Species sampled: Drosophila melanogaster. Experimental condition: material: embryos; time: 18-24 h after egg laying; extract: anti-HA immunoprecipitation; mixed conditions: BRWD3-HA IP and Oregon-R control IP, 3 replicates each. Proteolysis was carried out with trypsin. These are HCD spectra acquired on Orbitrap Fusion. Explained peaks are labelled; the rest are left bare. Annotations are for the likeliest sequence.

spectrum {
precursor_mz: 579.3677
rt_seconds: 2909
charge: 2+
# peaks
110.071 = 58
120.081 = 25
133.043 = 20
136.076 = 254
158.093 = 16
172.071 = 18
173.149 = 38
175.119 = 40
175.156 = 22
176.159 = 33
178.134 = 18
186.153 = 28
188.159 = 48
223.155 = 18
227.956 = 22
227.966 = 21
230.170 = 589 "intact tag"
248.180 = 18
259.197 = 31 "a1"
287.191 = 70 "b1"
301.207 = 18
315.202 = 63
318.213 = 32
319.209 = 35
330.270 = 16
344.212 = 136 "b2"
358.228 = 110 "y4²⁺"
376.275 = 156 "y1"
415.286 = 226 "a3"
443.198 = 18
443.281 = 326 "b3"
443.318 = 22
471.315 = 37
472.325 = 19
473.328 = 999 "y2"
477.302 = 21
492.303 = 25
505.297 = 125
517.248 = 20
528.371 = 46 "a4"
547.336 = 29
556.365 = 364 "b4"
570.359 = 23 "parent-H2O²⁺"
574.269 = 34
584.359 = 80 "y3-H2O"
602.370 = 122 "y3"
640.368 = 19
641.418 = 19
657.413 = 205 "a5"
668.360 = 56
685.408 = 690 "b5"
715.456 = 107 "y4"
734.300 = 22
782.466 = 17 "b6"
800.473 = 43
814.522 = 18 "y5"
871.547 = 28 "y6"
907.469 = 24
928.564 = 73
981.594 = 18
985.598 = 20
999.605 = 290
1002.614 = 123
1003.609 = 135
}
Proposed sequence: (+229.16)-GGVLEPK(+229.16)
Confidence: 99%
Modified residues: a TMT 6/10/11-plex tag on the N-terminus and a TMT 6/10/11-plex tag on K7 | Chemical formula: C47[13C]8H94N10[15N]2O14 | Calculated monoisotopic mass: 1156.7222 Da | Observed mass: 1156.721 Da | Residues the ladder does not order: none